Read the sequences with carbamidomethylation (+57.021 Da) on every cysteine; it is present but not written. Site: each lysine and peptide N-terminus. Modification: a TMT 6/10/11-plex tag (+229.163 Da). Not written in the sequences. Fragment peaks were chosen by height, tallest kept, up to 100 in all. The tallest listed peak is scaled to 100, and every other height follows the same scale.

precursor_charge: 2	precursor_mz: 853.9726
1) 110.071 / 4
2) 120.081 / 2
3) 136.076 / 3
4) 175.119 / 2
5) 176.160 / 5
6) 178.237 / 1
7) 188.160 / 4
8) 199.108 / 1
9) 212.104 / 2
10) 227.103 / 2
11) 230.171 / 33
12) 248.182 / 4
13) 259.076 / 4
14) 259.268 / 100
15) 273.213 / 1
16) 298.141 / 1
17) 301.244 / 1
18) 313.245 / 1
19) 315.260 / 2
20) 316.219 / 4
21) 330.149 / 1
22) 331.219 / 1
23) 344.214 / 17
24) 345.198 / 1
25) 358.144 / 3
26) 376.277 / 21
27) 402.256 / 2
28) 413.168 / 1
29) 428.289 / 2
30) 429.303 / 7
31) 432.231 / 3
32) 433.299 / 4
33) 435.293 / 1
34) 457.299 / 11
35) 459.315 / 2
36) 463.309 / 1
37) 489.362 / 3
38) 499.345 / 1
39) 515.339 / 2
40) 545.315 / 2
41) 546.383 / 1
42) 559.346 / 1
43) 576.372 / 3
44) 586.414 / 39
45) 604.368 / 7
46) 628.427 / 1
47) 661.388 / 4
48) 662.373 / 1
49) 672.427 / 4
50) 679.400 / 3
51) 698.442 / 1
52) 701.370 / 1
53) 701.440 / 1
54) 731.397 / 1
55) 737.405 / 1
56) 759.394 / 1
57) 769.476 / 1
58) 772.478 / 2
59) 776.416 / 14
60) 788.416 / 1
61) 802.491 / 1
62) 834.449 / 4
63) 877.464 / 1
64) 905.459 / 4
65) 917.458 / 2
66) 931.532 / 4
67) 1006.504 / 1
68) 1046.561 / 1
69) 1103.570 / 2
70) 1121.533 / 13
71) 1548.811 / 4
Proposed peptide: TALLWEDESGK
Confidence in the match: 0.90
Precursor error: +0.8 ppm
Intensity explained: 16%
Cleavages seen: 6 of 10
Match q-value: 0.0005
Protein: Uncharacterized acyl--CoA ligase YtcI (ytcI, C0SPB0)
Protein positions: 29-39
Species: Bacillus subtilis
Annotation: 230.171 = cleaved tag; 331.219 = b1; 376.277 = y1; 402.256 = b2; 433.299 = y2; 515.339 = b3; 628.427 = b4

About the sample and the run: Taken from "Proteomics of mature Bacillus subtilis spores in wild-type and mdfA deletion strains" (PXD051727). The biological source of the sample is Bacillus subtilis PY79. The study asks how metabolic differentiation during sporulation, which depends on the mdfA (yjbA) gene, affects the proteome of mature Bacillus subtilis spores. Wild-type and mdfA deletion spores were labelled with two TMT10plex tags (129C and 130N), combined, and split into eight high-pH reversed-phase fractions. The sample: strain: PY79; material: mature spores; extract: high pH reversed-phase peptide fraction; fraction: 3. The peptides come from proteins digested with trypsin. Instrument = Orbitrap Fusion.